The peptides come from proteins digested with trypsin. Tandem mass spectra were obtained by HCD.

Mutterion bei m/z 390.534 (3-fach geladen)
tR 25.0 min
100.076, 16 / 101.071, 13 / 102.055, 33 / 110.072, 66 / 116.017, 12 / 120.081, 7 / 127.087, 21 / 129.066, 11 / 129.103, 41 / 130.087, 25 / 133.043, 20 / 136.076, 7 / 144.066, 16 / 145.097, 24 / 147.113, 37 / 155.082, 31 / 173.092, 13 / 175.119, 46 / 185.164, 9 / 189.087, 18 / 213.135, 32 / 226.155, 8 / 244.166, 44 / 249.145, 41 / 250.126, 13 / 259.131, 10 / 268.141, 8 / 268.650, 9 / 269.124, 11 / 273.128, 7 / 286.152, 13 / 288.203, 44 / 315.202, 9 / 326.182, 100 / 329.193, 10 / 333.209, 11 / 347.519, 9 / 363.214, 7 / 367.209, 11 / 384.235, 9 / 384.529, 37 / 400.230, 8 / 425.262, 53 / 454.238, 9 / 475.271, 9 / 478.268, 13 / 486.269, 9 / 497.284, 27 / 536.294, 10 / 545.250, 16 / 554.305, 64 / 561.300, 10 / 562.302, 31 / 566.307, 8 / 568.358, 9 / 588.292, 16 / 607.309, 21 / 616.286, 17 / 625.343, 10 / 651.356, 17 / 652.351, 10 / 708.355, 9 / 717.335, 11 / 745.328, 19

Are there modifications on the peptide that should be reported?
Yes, specifically carbamidomethylation on C4.

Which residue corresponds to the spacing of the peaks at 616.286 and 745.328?
Gap 129.042: glutamate (E), residue mass 129.043.

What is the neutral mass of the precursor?
Using (m/z − 1.00728) × 3, the mass is 1168.580 Da.

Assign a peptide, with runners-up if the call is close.
ERVC[Carbamidomethyl]AEHLR
Estimated confidence: 99%

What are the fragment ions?
102.06,a1
110.07,immonium H
133.04,immonium C(cam)
175.12,y1
213.14,y3^2
268.14,b2-18
268.65,y4-18^2
269.12,b2-17
273.13,b4^2
286.15,b2
288.20,y2
347.52,y8^3
367.21,b3-18
384.53,p-18^3
425.26,y3
536.29,y4-18
545.25,b4
554.31,y4
588.29,a5
616.29,b5
625.34,y5
717.34,a6
745.33,b6
Looks chimeric with: GAPGPAGPR [z=2] - b2 129.07, y3 329.19, y4 400.23, y5 497.28, y7 651.36